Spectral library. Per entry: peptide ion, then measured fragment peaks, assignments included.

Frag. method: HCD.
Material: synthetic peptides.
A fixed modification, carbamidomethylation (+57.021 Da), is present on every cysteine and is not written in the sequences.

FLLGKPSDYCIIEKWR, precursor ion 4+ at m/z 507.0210
(120.081 63) <immonium F>
(129.102 34)
(133.043 2) <immonium C(cam)>
(136.076 3) <immonium Y>
(147.113 2)
(159.092 3) <immonium W>
(175.120 2) <y1>
(183.149 4)
(186.124 21) <int GK>
(199.180 6) <int LL-CO>
(200.139 4)
(201.123 4)
(219.149 2)
(221.129 2)
(227.176 2) <int LL>
(233.165 59) <a2>
(261.159 19) <b2>
(299.207 5) <int LGK>
(300.120 2) <int PSD>
(361.198 4) <y2>
(366.215 4) <y5++>
(447.211 2)
(449.251 2)
(461.207 3)
(477.248 2)
(480.617 5)
(489.296 5) <y3>
(489.575 7) <y11+++>
(490.233 2)
(502.772 2) <y7++>
(532.273 9) <y12+++>
(548.286 2)
(551.280 11) <y13+++>
(562.333 7)
(563.305 2)
(583.299 2)
(584.300 7) <y8++>
(588.975 91) <y14+++>
(598.317 2)
(600.027 16)
(606.823 7)
(618.336 13) <y4>
(626.670 23) <y15+++>
(641.052 4)
(641.824 2)
(642.313 3)
(652.330 2)
(659.877 3)
(680.355 6)
(685.332 6) <y10++>
(723.874 3)
(724.858 4) <y11-H2O++>
(725.349 3) <y11-NH3++>
(731.420 12) <y5>
(733.859 100) <y11++>
(761.387 2)
(765.415 5)
(784.491 4)
(802.467 4)
(826.415 10) <y13++>
(844.504 4) <y6>
(921.417 3)
(1004.534 2) <y7>
(1034.487 2)
Conf.: 99%